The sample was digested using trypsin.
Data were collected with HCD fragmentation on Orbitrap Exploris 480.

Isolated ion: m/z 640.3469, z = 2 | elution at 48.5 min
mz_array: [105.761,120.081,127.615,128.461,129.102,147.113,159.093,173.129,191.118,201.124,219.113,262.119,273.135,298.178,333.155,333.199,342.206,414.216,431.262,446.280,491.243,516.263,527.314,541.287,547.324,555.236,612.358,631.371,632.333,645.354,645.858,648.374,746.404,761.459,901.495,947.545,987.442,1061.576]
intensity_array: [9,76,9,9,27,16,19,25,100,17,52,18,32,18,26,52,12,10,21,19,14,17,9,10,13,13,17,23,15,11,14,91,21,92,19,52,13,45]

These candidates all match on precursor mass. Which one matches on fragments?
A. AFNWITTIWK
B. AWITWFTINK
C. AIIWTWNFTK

Select A (AFNWITTIWK).

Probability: 0.99
Fragment assignments: 191.118: a(2), 761.459: y(6), 648.374: y(5), 120.081: imm F, 333.199: y(2), 219.113: b(2), 947.545: y(7), 1061.576: y(8), 129.102: y(1)-H2O, 333.155: b(3), 159.093: imm W, 446.280: y(3), 262.119: FN internal, 147.113: y(1), 547.324: y(4), 414.216: NWI internal